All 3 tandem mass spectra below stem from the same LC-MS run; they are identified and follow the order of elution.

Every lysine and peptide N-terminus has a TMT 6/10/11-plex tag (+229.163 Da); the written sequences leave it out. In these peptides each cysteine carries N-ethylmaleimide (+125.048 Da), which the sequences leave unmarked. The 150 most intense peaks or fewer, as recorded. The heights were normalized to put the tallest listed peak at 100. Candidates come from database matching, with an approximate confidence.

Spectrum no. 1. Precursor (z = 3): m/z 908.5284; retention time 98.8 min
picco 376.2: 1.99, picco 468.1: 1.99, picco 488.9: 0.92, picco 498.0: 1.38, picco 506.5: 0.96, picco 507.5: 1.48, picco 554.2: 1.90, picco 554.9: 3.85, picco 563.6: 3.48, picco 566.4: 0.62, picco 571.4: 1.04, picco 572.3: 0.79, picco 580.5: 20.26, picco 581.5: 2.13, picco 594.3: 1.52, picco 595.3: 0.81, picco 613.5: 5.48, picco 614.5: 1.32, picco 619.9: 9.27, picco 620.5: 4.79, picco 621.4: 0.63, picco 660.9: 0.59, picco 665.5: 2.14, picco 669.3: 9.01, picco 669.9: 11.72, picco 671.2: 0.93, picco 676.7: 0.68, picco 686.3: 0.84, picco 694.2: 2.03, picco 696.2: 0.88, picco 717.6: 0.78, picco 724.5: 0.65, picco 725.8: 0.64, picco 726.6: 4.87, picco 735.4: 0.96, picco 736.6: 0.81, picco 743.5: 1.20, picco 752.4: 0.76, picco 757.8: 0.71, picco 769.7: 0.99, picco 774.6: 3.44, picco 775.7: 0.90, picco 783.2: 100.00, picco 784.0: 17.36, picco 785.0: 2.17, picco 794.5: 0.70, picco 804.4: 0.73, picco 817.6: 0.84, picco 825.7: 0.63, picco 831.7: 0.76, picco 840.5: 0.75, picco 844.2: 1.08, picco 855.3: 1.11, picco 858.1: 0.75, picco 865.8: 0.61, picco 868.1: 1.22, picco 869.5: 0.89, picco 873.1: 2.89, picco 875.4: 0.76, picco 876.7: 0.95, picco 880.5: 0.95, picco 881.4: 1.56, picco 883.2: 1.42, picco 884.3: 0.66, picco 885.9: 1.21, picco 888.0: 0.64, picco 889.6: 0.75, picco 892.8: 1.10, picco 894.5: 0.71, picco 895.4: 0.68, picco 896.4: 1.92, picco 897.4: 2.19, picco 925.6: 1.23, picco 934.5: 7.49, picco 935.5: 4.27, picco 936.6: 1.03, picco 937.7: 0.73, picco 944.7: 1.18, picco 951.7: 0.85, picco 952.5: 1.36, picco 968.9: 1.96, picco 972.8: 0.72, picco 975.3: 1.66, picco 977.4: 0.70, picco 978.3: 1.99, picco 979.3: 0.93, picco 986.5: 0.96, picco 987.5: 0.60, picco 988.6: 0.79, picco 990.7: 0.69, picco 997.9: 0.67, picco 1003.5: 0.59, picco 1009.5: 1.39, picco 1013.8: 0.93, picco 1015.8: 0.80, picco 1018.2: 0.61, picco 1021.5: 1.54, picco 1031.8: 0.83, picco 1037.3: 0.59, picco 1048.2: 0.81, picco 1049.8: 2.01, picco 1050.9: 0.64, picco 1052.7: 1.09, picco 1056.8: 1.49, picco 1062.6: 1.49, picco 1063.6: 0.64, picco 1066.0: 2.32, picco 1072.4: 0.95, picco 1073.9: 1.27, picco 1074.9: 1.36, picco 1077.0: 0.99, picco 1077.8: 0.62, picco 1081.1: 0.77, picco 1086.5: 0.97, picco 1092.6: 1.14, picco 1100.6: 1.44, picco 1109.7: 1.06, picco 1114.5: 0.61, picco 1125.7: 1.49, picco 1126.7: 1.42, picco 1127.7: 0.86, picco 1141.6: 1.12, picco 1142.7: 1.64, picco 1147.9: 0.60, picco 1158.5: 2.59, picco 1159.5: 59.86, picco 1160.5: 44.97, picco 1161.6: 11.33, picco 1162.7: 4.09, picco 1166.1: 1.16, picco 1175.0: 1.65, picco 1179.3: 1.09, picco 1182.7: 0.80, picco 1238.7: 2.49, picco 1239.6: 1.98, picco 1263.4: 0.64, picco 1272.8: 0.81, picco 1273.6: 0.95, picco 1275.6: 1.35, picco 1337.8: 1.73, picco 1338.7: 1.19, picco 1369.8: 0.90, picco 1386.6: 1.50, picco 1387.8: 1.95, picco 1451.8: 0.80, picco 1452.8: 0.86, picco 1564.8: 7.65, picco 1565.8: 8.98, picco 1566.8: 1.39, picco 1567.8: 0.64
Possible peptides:
1) VANVPNTSLLVNIPQPTAASMK: 99%
Modified residues: only the fixed ones
Molecular formula: C115[13C]8H209N29[15N]2O35S
Precursor error: +6.5 ppm
Labelled peaks: 580.5: y9++; 613.5: b4; 614.5: b4 isotope; 619.9: b10++; 665.5: y4; 669.3: b11++; 726.6: b12++; 783.2: b13++; 934.5: y7; 935.5: y7 isotope; 1066.0: b19++; 1159.5: y9; 1160.5: y9 isotope; 1238.7: b10; 1239.6: b10 isotope; 1564.8: b13; 1565.8: b13 isotope

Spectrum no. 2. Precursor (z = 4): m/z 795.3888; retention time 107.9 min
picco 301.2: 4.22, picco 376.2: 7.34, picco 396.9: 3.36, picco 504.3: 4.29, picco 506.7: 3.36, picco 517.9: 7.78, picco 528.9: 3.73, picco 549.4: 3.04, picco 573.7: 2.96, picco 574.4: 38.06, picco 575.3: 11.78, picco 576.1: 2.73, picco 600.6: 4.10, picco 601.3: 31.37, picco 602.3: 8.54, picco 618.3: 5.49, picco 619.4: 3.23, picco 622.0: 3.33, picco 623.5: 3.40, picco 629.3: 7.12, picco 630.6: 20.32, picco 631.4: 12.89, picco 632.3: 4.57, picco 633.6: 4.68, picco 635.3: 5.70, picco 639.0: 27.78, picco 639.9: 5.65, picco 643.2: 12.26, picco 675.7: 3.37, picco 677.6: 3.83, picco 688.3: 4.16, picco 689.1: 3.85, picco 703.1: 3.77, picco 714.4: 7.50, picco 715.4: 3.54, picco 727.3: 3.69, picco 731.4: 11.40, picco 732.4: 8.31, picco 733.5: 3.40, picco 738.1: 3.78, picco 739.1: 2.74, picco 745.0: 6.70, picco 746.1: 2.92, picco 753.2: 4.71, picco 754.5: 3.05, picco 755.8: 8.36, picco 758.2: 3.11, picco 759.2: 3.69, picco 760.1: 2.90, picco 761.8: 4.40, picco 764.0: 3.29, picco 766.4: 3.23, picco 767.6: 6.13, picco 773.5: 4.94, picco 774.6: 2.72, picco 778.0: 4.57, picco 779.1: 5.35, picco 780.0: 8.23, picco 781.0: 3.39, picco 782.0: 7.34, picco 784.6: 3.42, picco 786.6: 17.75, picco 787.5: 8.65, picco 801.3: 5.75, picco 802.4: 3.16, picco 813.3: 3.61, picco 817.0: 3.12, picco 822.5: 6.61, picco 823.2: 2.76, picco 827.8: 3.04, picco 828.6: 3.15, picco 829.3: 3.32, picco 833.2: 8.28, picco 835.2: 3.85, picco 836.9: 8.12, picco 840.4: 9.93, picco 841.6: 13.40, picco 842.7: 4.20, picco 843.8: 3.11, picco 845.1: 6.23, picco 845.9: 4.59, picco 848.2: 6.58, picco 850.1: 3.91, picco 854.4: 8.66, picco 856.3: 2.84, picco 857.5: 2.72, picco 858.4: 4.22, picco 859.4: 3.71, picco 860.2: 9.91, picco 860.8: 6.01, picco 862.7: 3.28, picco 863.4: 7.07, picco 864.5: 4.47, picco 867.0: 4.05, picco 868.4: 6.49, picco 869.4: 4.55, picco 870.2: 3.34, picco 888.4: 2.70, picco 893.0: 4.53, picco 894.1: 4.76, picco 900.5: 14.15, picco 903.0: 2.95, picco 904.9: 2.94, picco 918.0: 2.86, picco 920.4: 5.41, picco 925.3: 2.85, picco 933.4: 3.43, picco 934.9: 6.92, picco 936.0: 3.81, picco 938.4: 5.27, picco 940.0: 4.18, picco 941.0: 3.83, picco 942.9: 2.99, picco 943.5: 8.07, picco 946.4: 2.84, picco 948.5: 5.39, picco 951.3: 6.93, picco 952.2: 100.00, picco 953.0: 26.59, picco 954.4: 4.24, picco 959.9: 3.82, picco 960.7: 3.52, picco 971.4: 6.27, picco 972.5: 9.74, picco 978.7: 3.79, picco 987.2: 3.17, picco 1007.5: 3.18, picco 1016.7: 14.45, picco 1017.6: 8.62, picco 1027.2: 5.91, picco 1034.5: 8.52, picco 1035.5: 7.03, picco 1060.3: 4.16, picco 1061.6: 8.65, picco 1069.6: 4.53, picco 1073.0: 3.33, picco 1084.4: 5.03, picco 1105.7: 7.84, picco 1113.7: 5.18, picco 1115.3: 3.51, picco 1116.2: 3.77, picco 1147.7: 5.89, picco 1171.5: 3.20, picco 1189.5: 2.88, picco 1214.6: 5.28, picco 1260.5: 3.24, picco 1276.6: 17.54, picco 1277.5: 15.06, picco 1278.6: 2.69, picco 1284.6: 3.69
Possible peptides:
1) AQFTDAGNLEPETSLDPQSFSLPTCR: 99%
Modified residues: only the fixed ones
Molecular formula: C135[13C]4H213N34[15N]O48S
Precursor error: +4.2 ppm
Labelled peaks: 574.4: b9++; 601.3: y4; 602.3: y4 isotope; 639.0: b10++; 714.4: y5; 715.4: y5 isotope; 801.3: y6; 836.9: b14-H2O++; 863.4: b6; 864.5: b6 isotope; 920.4: b7; 952.2: y16++; 1016.7: y17++; 1034.5: b8; 1260.5: y10; 1276.6: b10; 1277.5: b10 isotope

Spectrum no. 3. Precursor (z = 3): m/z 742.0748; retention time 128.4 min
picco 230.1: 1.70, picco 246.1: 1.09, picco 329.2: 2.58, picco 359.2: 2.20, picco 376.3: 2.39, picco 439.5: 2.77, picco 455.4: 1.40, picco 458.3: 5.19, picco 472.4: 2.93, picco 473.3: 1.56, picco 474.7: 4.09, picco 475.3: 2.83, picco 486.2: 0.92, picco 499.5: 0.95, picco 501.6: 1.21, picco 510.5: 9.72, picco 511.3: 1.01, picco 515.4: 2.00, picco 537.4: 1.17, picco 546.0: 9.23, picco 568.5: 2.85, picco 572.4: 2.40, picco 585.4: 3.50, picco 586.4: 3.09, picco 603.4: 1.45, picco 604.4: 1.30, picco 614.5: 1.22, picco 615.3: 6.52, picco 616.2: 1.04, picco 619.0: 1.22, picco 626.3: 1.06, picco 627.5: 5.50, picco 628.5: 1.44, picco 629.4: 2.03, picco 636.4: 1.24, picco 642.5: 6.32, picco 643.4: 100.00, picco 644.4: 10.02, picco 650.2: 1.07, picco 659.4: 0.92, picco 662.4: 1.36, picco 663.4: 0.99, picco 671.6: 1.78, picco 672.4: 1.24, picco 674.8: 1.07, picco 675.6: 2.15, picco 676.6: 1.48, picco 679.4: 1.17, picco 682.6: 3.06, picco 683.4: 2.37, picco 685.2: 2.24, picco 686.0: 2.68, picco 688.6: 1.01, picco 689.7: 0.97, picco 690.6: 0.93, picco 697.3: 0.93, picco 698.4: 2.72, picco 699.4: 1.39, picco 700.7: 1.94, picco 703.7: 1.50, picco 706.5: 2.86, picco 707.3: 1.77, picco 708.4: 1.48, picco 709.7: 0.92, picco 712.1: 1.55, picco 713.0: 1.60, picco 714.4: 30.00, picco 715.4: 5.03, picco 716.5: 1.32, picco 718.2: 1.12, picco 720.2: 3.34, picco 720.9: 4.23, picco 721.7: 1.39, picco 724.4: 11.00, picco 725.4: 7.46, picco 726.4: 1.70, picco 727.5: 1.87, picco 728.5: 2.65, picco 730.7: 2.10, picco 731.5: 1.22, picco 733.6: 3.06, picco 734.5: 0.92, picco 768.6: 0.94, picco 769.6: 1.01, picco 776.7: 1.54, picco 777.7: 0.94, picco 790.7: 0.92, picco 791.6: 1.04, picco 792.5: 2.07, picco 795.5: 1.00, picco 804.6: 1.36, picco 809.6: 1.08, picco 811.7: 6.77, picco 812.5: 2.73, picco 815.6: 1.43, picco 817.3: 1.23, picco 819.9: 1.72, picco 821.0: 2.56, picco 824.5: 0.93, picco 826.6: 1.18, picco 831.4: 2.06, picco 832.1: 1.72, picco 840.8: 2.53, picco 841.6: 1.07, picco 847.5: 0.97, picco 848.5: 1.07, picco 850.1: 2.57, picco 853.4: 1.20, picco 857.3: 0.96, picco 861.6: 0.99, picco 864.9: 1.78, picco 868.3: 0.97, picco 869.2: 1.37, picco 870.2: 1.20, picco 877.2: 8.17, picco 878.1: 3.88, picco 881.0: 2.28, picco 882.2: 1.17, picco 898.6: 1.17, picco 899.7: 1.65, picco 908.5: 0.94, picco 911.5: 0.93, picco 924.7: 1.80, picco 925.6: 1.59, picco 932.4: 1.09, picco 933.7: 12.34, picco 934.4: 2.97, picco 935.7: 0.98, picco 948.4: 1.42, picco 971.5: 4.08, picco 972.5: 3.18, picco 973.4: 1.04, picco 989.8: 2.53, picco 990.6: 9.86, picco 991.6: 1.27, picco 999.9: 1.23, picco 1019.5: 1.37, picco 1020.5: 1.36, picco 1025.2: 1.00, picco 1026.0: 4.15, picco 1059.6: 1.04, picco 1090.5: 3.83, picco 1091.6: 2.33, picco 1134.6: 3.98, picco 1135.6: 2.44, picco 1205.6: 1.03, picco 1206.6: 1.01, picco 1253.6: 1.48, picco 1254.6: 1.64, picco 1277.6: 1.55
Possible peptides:
1) VGLTNYAAAYCTGLLLAR: 99%
Modified residues: only the fixed ones
Molecular formula: C98[13C]4H163N24[15N]O28S
Precursor error: +4.5 ppm
Labelled peaks: 329.2: b1; 359.2: y3; 472.4: y4; 510.5: b8++; 546.0: b9++; 572.4: a4; 585.4: y5; 627.5: b10++; 714.4: b5; 715.4: b5 isotope; 877.2: b14++; 933.7: b15++; 971.5: y8; 972.5: y8 isotope; 1090.5: b9; 1091.6: b9 isotope; 1134.6: y9; 1135.6: y9 isotope

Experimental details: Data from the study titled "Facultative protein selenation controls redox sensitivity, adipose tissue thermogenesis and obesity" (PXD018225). The specimen is from Mus musculus. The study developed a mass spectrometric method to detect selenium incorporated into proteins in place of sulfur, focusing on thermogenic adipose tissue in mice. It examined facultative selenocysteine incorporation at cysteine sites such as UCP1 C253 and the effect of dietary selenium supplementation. Proteins were proteolysed with trypsin. Acquisition: CID on LTQ Orbitrap Velos. Low-resolution MS/MS; allow 0.5 m/z on fragment masses.